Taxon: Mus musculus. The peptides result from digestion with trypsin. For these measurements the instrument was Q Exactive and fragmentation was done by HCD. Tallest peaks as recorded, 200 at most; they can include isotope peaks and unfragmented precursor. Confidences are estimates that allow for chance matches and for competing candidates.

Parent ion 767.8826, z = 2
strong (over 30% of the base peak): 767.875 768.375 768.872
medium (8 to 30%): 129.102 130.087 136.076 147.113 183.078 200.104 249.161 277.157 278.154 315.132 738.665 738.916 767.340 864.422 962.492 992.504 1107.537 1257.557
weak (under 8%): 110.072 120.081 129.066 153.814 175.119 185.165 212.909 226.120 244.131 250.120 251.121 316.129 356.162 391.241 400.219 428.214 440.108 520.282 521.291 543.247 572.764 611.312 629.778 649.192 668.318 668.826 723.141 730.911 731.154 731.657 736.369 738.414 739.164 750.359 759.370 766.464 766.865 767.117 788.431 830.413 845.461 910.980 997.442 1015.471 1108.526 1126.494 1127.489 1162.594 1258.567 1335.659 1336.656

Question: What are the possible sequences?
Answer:
* AQDLDKTQDELMK [99%]

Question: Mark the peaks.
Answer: 129.102 -> y1-H2O, 130.087 -> y1-NH3, 147.113 -> y1, 183.078 -> b2-NH3, 200.104 -> b2, 244.131 -> int DK, 278.154 -> y2, 315.132 -> b3, 391.241 -> y3, 400.219 -> a4, 428.214 -> b4, 520.282 -> y4, 543.247 -> b5, 572.764 -> b10^2, 668.318 -> y11^2, 759.370 -> prec-NH3^2, 767.875 -> prec^2, 768.375 -> prec^2+i, 768.872 -> prec^2+2i, 864.422 -> y7, 992.504 -> y8, 997.442 -> b9-H2O, 1015.471 -> b9, 1107.537 -> y9, 1126.494 -> b10-H2O, 1127.489 -> b10-NH3, 1335.659 -> y11, 1336.656 -> y11+i

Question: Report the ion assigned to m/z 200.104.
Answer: It is b2 at m/z 200.104: the first 2 residues (AQ), charge 1+.

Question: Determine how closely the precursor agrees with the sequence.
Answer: Against the calculated m/z of 767.8745, the error is +10.5 ppm.

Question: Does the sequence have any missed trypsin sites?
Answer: missed=1; after K6.

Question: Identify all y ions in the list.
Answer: y1, y2, y3, y4, y7, y8, y9 and y11.